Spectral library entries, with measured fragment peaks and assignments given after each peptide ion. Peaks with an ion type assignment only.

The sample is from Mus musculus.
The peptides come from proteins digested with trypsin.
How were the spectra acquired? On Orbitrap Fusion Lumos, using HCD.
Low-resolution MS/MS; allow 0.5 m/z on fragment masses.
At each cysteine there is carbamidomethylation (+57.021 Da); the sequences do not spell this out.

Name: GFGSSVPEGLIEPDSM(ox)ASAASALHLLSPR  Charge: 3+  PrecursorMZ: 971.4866
272.13 4 y(2)
359.24 7 y(3)
472.16 12 y(4)
473.13 4 y(4) iso1
507.22 9 a(6)
517.19 13 b(6)-H2O
518.13 6 b(6)-H2O iso1
535.24 9 b(6)
585.31 4 y(5)
722.39 7 y(6)
793.80 28 y(23)+++
835.43 4 y(7)
870.35 14 y(17)++
934.90 6 y(18)++
991.43 6 y(19)++
993.46 7 y(9)
1064.50 5 y(10)
1076.45 6 y(21)++
1135.59 4 y(11)
1180.52 5 y(23)-H2O++
1190.00 100 y(23)++
1222.69 5 y(12)
1527.72 5 y(15)
1739.79 12 y(17)
1740.77 9 y(17) iso1
Reliability: 95%

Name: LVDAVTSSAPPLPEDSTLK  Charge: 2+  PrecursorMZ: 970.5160
147.14 7 y(1)
185.11 3 a(2)
328.18 7 b(3)
399.17 13 b(4)
470.27 6 a(5)
498.25 8 b(5)
674.22 3 y(6)-H2O
745.37 3 a(8)
755.34 4 b(8)-H2O
789.31 14 y(7)
790.38 3 y(7) iso1
826.30 8 b(9)-H2O
827.32 4 b(9)-H2O iso1
844.50 7 b(9)
999.44 8 y(9)
1000.32 3 y(9) iso1
1020.43 3 b(11)-H2O
1078.43 4 y(10)-H2O
1096.52 100 y(10)
1097.49 44 y(10) iso1
1167.54 12 y(11)
1168.50 6 y(11) iso1
1254.57 10 y(12)
1255.53 4 y(12) iso1
1341.56 10 y(13)
1342.60 5 y(13) iso1
1442.60 20 y(14)
1443.69 12 y(14) iso1
1541.67 3 y(15)
Reliability: 99%